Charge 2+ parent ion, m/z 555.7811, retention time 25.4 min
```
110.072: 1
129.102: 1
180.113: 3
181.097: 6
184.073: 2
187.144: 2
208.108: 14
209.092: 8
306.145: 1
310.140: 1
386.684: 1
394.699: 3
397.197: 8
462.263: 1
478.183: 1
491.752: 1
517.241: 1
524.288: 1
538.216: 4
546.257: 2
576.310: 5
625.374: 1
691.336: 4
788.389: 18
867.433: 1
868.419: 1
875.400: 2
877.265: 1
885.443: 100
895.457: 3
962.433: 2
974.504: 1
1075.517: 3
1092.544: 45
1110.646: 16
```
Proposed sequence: QPPPDNRSSL
Probability: 0.99
Monoisotopic mass: 1109.5465 Da
Share of listed intensity explained: 61%
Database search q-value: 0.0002
Organism: Homo sapiens
Identified fragments: 885.443 [y8], 788.389 [y7], 208.108 [b2-18], 209.092 [b2-17], 576.310 [y5], 691.336 [y6], 394.699 [y7^2], 962.433 [b9-17], 875.400 [b8-17], 310.140 [internal PPD], 306.145 [b3-17], 491.752 [y9^2], 868.419 [y8-17], 517.241 [b5-18], 867.433 [y8-18], 462.263 [y4]

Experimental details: The sample was prepared from Homo sapiens. The peptides under study were measured in the absence of a protease digestion step. MS instrument: Orbitrap Ascend.